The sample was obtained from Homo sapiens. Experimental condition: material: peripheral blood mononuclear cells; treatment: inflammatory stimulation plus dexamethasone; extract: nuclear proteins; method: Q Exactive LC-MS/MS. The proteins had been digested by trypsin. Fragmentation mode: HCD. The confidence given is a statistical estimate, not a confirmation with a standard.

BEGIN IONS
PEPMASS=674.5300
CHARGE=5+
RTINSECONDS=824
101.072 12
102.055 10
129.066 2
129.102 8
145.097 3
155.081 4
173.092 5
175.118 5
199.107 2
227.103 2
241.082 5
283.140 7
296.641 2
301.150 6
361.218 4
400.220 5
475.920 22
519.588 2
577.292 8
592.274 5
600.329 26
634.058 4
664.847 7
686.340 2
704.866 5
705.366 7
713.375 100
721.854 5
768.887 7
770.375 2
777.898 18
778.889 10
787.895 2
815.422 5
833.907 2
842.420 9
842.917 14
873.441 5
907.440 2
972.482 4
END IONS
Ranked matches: {"ATQVGEKTPKDESANQEEPEARVPAQSESVR selected as M+1": "uncertain, 60%", "ATQVGEKTPKDESANQ(deam)EEPEARVPAQSESVR": "outside chance, 20%", "ATQVGEKTPKDESAN(deam)QEEPEARVPAQSESVR": "outside chance, 10%"}
Protein's organism: Homo sapiens
Identified fragments (best match): 175.118 [y1+ +R] | 361.218 [y3+ +SV] | 577.292 [y5+ +SE] | 873.441 [y8+ +PAQ] | 600.329 [y11++ +ARV] | 664.847 [y12++ +E] | 713.375 [y13++ +P] | 475.920 [y13+++] | 777.898 [y14++ +E] | 842.420 [y15++ +E] | 173.092 [b2+ +AT] | 301.150 [b3+ +Q] | 400.220 [b4+ +V] | 815.422 [b8+] | 686.340 [b13++] | 721.854 [b14++ +A] | 778.889 [b15++ +N] | 519.588 [b15+++] | 842.917 [b16++ +Q] | 907.440 [b17++ +E] | 704.866 [y13-NH3++] | 768.887 [y14-H2O++] | 155.081 [b2-H2O+] | 283.140 [b3-H2O+] | 770.375 [b15-NH3++] | 833.907 [b16-H2O++] | 145.097 [a2+] | 199.107 [TP internal] | 227.103 [EP internal] | 101.072 [Q immonium] | 102.055 [E immonium] | 705.366 [y13-NH3++ M+1]